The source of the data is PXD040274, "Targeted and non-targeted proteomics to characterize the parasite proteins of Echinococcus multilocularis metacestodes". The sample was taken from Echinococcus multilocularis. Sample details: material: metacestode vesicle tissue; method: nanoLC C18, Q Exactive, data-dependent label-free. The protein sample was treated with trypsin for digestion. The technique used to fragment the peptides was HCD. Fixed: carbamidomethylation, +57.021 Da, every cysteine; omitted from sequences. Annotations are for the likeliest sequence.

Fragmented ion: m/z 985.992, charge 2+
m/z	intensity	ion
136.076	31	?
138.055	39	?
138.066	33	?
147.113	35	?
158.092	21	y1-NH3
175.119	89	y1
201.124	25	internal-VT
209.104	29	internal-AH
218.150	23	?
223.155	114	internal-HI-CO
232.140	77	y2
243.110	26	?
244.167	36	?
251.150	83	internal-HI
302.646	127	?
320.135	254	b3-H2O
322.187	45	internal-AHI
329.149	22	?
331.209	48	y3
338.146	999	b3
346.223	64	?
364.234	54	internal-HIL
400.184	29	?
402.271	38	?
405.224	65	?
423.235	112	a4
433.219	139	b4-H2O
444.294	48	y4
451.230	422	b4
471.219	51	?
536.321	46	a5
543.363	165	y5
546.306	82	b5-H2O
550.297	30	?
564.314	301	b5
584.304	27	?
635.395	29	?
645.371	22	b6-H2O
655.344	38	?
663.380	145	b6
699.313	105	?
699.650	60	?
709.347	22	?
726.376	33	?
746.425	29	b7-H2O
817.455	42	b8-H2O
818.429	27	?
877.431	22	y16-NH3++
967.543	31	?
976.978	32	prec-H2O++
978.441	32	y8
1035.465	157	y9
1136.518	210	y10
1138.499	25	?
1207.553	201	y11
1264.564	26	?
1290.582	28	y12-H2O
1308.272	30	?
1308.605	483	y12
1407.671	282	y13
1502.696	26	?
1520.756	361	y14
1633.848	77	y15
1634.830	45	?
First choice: EAHILVTATGCCDVIVGR
Confidence in the match: 99%
Not ruled out: nothing close
Mods: only the fixed ones
Chemical formula: C82H139N25O27S2
Backbone bonds with an ion: 13 of 17
Observed mass: 1969.969 Da
Residues whose order the peaks leave open: E1-H3, C11-D13